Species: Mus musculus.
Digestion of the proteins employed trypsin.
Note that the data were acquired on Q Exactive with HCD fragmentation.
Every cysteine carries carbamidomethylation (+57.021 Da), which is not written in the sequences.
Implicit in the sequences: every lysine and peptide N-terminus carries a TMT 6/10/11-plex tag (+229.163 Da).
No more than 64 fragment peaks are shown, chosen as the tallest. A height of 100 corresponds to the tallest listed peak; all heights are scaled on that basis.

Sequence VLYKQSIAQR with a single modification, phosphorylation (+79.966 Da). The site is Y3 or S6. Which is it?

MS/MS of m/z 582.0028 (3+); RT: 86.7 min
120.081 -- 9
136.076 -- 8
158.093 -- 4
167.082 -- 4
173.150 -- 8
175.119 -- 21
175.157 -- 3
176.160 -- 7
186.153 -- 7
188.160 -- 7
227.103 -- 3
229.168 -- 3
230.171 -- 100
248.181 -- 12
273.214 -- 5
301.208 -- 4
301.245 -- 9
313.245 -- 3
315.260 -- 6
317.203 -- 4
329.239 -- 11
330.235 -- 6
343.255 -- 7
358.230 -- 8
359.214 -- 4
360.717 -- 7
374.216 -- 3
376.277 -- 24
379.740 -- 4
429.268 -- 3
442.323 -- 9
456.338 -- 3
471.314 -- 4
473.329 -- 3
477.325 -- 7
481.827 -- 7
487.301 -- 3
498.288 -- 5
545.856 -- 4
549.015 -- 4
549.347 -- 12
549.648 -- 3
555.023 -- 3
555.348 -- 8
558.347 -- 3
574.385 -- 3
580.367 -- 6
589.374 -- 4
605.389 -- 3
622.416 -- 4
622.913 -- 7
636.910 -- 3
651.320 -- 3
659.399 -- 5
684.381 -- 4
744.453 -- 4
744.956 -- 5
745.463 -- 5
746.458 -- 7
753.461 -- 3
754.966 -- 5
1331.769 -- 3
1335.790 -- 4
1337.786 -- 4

With the modification on S6 there is a fit to b4 2+ at 481.827, b5 2+ at 545.856 and b3 at 605.389; with it on Y3 there is not. Modification site S6, peptide VLYKQS[Phospho]IAQR.

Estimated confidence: 99%
Labelled peaks: 230.171 intact tag, 175.119 y1, 549.347 parent-H3PO4 3+, 329.239 b1, 442.323 b2, 301.245 a1, 136.076 Y immonium, 481.827 b4 2+, 580.367 b6-H3PO4 2+, 659.399 y9-H3PO4 2+, 684.381 y6-H3PO4, 545.856 b5 2+, 158.093 y1-NH3, 374.216 y3, 605.389 b3, 487.301 y4, 636.910 b7-H3PO4 2+